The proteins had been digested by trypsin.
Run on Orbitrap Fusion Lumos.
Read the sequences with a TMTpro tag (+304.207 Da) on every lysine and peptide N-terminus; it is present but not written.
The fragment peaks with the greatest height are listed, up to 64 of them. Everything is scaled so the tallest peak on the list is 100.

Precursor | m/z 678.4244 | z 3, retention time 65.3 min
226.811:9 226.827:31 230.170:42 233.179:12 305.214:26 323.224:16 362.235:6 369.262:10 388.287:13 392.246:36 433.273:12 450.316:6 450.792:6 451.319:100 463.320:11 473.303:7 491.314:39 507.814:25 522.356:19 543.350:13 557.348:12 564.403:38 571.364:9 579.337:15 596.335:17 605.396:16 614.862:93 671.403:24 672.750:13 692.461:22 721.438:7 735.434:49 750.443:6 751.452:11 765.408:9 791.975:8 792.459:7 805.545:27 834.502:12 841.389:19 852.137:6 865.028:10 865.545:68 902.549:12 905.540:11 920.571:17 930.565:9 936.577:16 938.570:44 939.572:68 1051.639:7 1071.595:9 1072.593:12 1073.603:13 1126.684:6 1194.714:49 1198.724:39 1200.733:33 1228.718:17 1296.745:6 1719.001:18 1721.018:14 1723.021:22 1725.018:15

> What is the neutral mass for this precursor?
The calculation (m/z − 1.00728) × 3 returns 2032.251 Da.

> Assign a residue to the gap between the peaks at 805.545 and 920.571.
The spacing of 115.026 matches aspartate (D), whose residue mass is 115.027.

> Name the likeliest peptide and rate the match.
KYNVDIQIK
How sure: 99%

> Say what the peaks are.
intact tag 305.21; b(1)++ 369.26; b(2)++ 450.79; y(1) 451.32; b(3)++ 507.81; b(4)++ 557.35; y(2) 564.40; b(5)++ 614.86; b(6)++ 671.40; parent-NH3+++ 672.75; y(3) 692.46; b(7)++ 735.43; b(8)++ 791.98; y(4) 805.55; y(5) 920.57; b(5) 1228.72; y(8) 1296.75